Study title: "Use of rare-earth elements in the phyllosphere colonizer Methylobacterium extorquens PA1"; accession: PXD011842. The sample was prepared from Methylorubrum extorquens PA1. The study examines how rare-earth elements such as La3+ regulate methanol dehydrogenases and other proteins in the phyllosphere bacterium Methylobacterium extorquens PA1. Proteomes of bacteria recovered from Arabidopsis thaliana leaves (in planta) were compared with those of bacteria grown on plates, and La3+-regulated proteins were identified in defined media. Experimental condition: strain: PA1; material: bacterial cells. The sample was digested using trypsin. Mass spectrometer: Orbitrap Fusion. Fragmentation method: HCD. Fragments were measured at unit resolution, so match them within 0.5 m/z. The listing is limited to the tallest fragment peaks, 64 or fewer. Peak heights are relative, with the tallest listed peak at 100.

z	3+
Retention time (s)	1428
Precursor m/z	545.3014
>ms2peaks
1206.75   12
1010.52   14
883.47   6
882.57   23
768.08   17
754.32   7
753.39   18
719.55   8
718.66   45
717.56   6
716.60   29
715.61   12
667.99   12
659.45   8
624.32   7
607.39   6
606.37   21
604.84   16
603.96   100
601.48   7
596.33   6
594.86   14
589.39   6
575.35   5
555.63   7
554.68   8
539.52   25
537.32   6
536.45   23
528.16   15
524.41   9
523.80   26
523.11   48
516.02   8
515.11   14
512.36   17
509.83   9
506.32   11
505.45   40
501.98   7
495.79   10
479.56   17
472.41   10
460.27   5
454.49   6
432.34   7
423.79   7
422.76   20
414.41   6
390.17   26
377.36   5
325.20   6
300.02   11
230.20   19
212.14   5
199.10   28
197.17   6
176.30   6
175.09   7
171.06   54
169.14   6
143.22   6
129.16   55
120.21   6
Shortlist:
* VVTKPVKEFTDSAGR: confident
Mods: none; Chemical formula: C72H120N20O23; Mass error: -0.7 ppm; Bond coverage: 11 of 14
Assignments: 175.09 -> y1 +R, 390.17 -> y4 +SAG, 505.45 -> y5 +D, 606.37 -> y6 +T, 753.39 -> y7 +F, 882.57 -> y8 +E, 1010.52 -> y9 +K, 1206.75 -> y11 +PV, 603.96 -> y11²⁺, 667.99 -> y12²⁺ +K, 718.66 -> y13²⁺ +T, 479.56 -> y13³⁺, 768.08 -> y14²⁺ +V, 512.36 -> y14³⁺, 199.10 -> b2 +VV, 300.02 -> b3 +T, 624.32 -> b6 +KPV, 515.11 -> b9²⁺ +KEF, 589.39 -> y6-NH3, 594.86 -> y11-H2O²⁺, 432.34 -> b8-H2O²⁺, 171.06 -> a2, 539.52 -> parent-H2O³⁺, 120.21 -> imm. F, 506.32 -> y5 isotope, 754.32 -> y7 isotope, 883.47 -> y8 isotope